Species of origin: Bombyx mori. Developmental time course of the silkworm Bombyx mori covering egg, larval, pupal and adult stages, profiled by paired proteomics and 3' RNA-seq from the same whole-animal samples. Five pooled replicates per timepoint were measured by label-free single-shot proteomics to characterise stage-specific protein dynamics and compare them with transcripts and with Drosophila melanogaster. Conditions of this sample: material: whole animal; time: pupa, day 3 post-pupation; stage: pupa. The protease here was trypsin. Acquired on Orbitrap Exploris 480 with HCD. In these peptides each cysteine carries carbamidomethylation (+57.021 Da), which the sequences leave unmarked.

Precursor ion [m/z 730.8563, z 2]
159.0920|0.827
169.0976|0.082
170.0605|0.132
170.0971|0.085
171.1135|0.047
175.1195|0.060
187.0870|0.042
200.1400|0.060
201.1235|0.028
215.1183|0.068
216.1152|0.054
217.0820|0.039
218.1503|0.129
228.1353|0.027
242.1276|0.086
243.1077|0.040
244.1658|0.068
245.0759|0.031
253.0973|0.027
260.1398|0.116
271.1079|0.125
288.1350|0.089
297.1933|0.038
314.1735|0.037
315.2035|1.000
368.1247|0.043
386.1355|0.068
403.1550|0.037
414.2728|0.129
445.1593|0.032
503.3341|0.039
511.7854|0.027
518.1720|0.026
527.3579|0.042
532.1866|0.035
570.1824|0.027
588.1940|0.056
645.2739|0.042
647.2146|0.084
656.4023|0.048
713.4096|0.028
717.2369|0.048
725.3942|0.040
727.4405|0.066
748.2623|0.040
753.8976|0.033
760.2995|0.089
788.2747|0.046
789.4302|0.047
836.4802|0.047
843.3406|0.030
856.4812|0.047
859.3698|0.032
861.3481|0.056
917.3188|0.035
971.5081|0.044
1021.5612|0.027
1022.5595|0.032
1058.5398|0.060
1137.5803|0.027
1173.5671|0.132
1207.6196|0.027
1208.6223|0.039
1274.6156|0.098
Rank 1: WTDSDEAELVPAK
Est. probability: 0.90
PTMs: none | Formula: C64H97N15O24 | Mass error: +10.2 ppm | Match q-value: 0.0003 | Protein: Heterochromatin protein 1 (733127, Q1HPP1) | Position in protein: 152-164 | Measured neutral mass: 1459.698 Da
Marked peaks: 159.0920 W immonium, 169.0976 internal PA, 200.1400 y_2-H2O+, 201.1235 y_2-NH3+, 217.0820 internal TD, 218.1503 y_2+, 245.0759 internal DE, 260.1398 a_2+, 288.1350 b_2+, 297.1933 y_3-H2O+, 314.1735 internal AEL, 315.2035 y_3+, 414.2728 y_4+, 445.1593 internal DEAE, 527.3579 y_5+, 656.4023 y_6+, 727.4405 y_7+, 856.4812 y_8+, 971.5081 y_9+, 1058.5398 y_10+, 1173.5671 y_11+, 1274.6156 y_12+